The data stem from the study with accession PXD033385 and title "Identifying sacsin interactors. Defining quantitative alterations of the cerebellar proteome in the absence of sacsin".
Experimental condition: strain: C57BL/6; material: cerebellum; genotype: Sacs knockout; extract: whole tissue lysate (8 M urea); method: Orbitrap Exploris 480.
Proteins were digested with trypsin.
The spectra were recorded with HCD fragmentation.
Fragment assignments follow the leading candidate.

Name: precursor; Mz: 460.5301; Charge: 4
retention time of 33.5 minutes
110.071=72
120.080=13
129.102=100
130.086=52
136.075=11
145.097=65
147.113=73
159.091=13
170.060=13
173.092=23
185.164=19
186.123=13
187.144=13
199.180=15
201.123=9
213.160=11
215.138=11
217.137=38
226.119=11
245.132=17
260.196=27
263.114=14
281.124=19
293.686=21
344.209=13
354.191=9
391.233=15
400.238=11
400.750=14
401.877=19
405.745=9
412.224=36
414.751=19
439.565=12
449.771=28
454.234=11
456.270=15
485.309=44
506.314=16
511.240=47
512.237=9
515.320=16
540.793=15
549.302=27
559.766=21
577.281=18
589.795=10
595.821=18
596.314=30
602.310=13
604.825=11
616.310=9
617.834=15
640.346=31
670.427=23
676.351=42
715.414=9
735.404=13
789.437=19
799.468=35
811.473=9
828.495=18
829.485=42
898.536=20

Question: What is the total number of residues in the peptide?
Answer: Length: 16 residues.

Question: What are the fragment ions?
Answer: 129.10 (y1-H2O) | 130.09 (y1-NH3) | 147.11 (y1) | 260.20 (y2) | 391.23 (y7-H2O^2) | 400.24 (y7^2) | 405.75 (b7-H2O^2) | 414.75 (b7^2) | 449.77 (y8^2) | 485.31 (y4) | 506.31 (y9^2) | 670.43 (y6) | 715.41 (b6) | 799.47 (y7) | 811.47 (b7-NH3) | 828.50 (b7) | 898.54 (y8)

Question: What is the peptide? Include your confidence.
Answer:
* KRESLTLIVEGKPQIK	0.99